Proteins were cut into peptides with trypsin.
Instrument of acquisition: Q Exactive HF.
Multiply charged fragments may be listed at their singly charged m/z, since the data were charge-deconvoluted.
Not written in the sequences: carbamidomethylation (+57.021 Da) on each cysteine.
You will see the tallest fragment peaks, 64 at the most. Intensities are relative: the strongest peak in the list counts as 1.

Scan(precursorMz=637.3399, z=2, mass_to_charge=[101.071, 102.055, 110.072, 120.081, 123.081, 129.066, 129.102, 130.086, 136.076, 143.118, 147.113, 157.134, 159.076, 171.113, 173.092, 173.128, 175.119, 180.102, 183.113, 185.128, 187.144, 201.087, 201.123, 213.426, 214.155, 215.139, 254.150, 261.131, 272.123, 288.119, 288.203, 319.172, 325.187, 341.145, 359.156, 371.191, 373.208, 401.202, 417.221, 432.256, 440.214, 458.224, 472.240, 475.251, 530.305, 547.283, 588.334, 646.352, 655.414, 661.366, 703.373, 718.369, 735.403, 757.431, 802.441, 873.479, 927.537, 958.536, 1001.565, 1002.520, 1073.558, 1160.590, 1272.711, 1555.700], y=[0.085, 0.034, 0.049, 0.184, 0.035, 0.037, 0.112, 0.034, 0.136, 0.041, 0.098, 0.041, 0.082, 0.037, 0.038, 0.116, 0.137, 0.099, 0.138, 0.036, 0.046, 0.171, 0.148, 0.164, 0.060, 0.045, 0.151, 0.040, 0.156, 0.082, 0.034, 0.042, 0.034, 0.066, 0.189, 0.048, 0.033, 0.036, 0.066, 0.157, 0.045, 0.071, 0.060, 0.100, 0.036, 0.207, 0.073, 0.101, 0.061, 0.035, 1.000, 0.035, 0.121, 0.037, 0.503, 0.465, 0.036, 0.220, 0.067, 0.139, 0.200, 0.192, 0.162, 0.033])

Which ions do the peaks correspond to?
y1 175.119, y3 319.172, y4 432.256, y5 547.283, y6 646.352, y7 703.373, y8 802.441, y9 873.479, y10 1002.520, y11 1073.558, y12 1160.590, b2 201.123, b4 401.202, b5 472.240, b2-H2O 183.113, b3-H2O 254.150, a2 173.128, a4 373.208, internal AV-CO 143.118, internal SA 159.076, internal AV 171.113, internal AE-CO 173.092, internal AE 201.087, internal AEA 272.123, internal SAE 288.119, internal SAEA 359.156, internal AEAV 371.191, E immonium 102.055

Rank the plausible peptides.
ISAEAVGVDISGR
Confidence: secure, 99%
Other possibilities: none found

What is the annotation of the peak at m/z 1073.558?
m/z 1073.558 = y11; the last 11 residues (AEAVGVDISGR), charge 1+.